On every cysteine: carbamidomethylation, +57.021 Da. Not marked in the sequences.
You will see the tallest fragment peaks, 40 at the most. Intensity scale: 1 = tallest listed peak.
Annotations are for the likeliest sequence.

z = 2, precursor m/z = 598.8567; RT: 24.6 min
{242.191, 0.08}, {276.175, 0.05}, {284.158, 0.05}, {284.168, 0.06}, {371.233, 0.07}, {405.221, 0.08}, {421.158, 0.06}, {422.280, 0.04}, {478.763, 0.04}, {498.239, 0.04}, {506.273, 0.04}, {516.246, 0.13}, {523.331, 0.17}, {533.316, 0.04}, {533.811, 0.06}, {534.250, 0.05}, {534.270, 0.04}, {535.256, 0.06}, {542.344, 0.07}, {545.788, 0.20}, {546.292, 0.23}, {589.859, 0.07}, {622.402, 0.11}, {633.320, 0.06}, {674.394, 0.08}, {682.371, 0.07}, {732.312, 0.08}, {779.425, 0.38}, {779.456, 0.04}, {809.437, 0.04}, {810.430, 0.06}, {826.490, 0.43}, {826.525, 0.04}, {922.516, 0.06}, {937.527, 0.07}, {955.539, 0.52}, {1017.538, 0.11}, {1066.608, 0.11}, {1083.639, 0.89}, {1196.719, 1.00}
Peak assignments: y3 +FKK (422.280) | y4 +T (523.331) | y5 +V (622.402) | y7 +GF (826.490) | y8 +E (955.539) | y9 +K (1083.639) | b2 +IK (242.191) | b3 +E (371.233) | b6 +GFV (674.394) | b8 +TF (922.516) | y8-H2O (937.527) | y9-NH3 (1066.608) | y9-H2O 2+ (533.316) | y9-NH3 2+ (533.811) | precursor-H2O 2+ (589.859) | precursor (1196.719) | internal-FK (276.175) | internal-GFVT (405.221)
Candidate: IKEGFVTFKK (confidence 0.99)
Modified residues: none
Calculated mass: 1195.6965 Da
Share of listed intensity explained: 67%
Backbone bonds with an ion: 7 of 9
Order not shown by the fragments: G4-F5

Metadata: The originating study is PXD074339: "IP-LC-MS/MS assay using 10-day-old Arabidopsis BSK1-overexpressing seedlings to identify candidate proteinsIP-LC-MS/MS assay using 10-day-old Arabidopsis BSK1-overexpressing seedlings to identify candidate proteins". organism=Arabidopsis thaliana. Seedling proteins extracted in sucrose/Tris buffer, anti-GFP magnetic bead immunoprecipitation, DTT reduction, iodoacetamide alkylation, trypsin digestion; Easy-nLC 1200 coupled to timsTOF Pro LC-MS/MS. Experimental condition: material: seedlings; time: 10 days; extract: anti-GFP immunoprecipitation. The digest was prepared with trypsin. Spectra from timsTOF Pro, fragmentation method CID.